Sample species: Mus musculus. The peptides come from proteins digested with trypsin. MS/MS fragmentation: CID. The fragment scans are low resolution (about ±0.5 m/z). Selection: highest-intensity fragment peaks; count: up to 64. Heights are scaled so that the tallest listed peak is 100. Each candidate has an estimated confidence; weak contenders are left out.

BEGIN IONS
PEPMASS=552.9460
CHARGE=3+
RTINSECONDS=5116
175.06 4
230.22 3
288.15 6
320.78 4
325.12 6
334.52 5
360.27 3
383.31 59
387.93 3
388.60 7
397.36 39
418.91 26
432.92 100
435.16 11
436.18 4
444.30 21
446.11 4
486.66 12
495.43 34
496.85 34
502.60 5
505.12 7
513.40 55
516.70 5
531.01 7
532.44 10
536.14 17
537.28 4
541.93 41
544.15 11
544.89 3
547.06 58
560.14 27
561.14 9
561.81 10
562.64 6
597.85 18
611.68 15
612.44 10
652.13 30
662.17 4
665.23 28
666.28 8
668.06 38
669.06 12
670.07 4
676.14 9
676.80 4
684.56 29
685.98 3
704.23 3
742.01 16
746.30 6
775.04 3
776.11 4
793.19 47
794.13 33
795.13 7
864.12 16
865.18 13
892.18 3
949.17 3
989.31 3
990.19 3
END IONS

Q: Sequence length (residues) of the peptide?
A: 11 residues long.

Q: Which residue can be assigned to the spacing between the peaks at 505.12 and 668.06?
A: Between the peaks lies a gap of 162.94, matching tyrosine (Y), for which the residue mass is 163.06.

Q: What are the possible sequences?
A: (tmt)-DC(cam)YPVQETFIR
ID confidence: secure

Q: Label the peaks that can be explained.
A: 175.06 (y1), 288.15 (y2), 435.16 (y3), 536.14 (y4), 665.23 (y5), 793.19 (y6), 397.36 (y6(2+)), 892.18 (y7), 989.31 (y8), 495.43 (y8(2+)), 505.12 (b2), 668.06 (b3), 864.12 (b5), 432.92 (b5(2+)), 496.85 (b6(2+)), 611.68 (b8(2+)), 742.01 (b10(2+)), 676.14 (b9-H2O(2+)), 486.66 (y8-NH3(2+) or y8-H2O(2+)), 547.06 (parent-H2O(3+)), 436.18 (y3 iso1), 537.28 (y4 iso1), 666.28 (y5 iso1), 669.06 (b3 iso1)

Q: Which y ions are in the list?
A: y1, y2, y3, y4, y5, y6, y7 and y8.

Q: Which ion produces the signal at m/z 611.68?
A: Identity of m/z 611.68: b8(2+) - the first 8 residues (DCYPVQET), charge 2+.

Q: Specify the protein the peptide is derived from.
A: Mammalian ependymin-related protein 1 (Epdr1, Q99M71), residues 171 to 181.

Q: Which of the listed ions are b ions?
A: b2, b3, b5, b6, b8 and b10.